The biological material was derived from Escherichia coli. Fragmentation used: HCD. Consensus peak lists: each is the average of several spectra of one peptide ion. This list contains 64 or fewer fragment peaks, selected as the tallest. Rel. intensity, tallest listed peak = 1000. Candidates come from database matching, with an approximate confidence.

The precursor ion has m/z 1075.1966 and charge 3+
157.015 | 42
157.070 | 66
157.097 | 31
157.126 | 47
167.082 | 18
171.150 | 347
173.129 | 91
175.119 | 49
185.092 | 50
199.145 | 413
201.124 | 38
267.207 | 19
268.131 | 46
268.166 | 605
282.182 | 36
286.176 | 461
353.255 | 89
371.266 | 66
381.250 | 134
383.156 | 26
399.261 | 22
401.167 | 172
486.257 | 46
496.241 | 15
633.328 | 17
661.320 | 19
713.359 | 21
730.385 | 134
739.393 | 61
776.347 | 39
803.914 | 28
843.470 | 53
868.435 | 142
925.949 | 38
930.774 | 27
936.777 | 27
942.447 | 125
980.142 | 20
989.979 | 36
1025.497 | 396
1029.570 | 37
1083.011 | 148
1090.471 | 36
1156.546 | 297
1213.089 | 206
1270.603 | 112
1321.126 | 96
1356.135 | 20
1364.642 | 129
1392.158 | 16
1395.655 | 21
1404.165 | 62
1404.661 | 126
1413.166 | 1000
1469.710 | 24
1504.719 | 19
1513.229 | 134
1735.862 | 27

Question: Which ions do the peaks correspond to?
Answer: 157.097 is int. PS-CO, 167.082 is int. PS-H2O, 171.150 is a2+, 173.129 is int. SL-CO, 175.119 is y1+, 185.092 is int. PS, 199.145 is b2+, 201.124 is int. SL, 268.166 is b3-H2O+, 286.176 is b3+, 371.266 is a4+, 381.250 is b4-H2O+, 399.261 is b4+, 401.167 is int. PSTD, 633.328 is y6+, 661.320 is int. PSTDIF, 713.359 is y7-NH3+, 730.385 is y7+, 739.393 is y13++, 803.914 is y14++, 843.470 is y8+, 868.435 is y15++, 925.949 is y16++, 980.142 is y26+++, 989.979 is y17++, 1025.497 is y18++, 1029.570 is y10+, 1083.011 is y19++, 1156.546 is y20++, 1213.089 is y21++, 1270.603 is y22++, 1321.126 is y23++, 1356.135 is y24-NH3++, 1364.642 is y24++, 1404.165 is y25-H2O++, 1404.661 is y25-NH3++, 1413.166 is y25++, 1469.710 is y26++, 1504.719 is y27-NH3++, 1513.229 is y27++, 1735.862 is y15+

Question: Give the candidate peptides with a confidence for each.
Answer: VVSLPSTDIFDAQDEEYRESVLPSNVSAR
Confidence in the match: very high